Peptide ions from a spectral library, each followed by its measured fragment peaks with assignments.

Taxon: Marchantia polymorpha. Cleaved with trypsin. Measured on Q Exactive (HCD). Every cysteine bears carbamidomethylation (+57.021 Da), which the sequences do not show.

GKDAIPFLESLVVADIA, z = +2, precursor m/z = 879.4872
BEGIN PEAKS
101.072 <9>
120.081 <12> (imm. F)
129.103 <17>
136.076 <9>
171.114 <8>
173.093 <10>
173.129 <52>
186.124 <10> (b2+)
199.181 <18>
200.140 <8>
201.124 <100>
203.140 <25> (y2+)
213.160 <9>
217.136 <11>
218.151 <8>
227.177 <9>
229.120 <14>
230.116 <9>
245.130 <14>
286.140 <21> (int(VAD))
300.157 <20> (y3-H2O+)
301.153 <16> (b3+)
314.208 <61>
358.214 <15> (int(IPF))
371.230 <12>
372.188 <22> (b4+)
385.211 <7> (int(VVAD))
427.293 <9>
456.247 <12>
457.279 <21> (a5+)
467.263 <10> (b5-H2O+)
485.274 <84> (b5+)
487.258 <30> (int(PFLE))
556.279 <8>
559.322 <12>
574.287 <10> (int(PFLES))
584.340 <8>
628.851 <9>
659.380 <7>
669.358 <17>
671.338 <7>
672.411 <23>
687.374 <27> (int(PFLESL))
729.390 <9> (b7+)
755.407 <15>
768.424 <11>
782.446 <8>
785.482 <13>
786.444 <36>
842.478 <9> (b8+)
885.519 <21>
886.501 <9>
914.539 <19>
956.531 <7>
971.506 <10> (b9+)
1045.583 <37>
1071.579 <23>
1072.557 <12>
1158.652 <17> (y11-H2O+)
1171.626 <9> (b11+)
1270.704 <16> (b12+)
1271.734 <20>
1272.722 <8>
1369.758 <9> (b13+)
END PEAKS
Match probability: 0.99